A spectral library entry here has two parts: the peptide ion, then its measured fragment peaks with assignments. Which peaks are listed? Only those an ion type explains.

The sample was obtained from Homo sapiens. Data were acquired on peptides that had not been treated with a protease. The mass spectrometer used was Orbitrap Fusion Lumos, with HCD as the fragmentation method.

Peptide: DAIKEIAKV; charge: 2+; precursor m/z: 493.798
118.0863	19	y1+
157.1337	16	internal AI-CO
159.0764	51	a2+
185.1279	8	internal AI
187.0713	51	b2+
200.1391	38	internal AK
229.1543	12	y2-NH3+
242.1859	12	internal IK
243.1332	11	internal EI
246.1811	59	y2+
300.1553	20	b3+
314.1702	8	internal EIA
317.2180	20	y3+
344.2231	17	y6++
371.2288	16	internal IKE
400.7653	33	y7++
428.2510	8	b4+
430.3028	13	y4+
435.2611	11	b8++
436.2841	26	y8++
442.2659	82	internal AIKE
484.7921	22	parent-H2O++
485.2854	38	parent-NH3++
539.2820	22	b5-H2O+
541.3350	10	y5-H2O+
557.2928	53	b5+
559.3448	42	y5+
670.3754	51	b6+
687.4402	95	y6+
713.4201	13	a7+
723.4030	12	b7-H2O+
741.4139	100	b7+
800.5259	32	y7+
869.5117	9	b8+
Certainty: 99%

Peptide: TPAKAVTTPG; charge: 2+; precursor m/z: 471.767
155.0817	2	y2-H2O+
171.1125	6	a2+
173.0920	100	y2+
199.1075	7	b2+
200.1394	2	internal AK
201.1234	2	internal VT
203.1025	2	internal TT
270.1462	2	b3+
274.1401	4	y3+
297.1916	3	internal PAK
376.7210	2	b8-H2O++
398.2394	3	b4+
421.2433	3	y9++
469.2780	5	b5+
550.3381	3	b6-H2O+
568.3472	6	b6+
651.3841	5	b7-H2O+
669.3932	12	b7+
726.4133	3	y8-H2O+
752.4293	13	b8-H2O+
770.4396	24	b8+
Certainty: 99%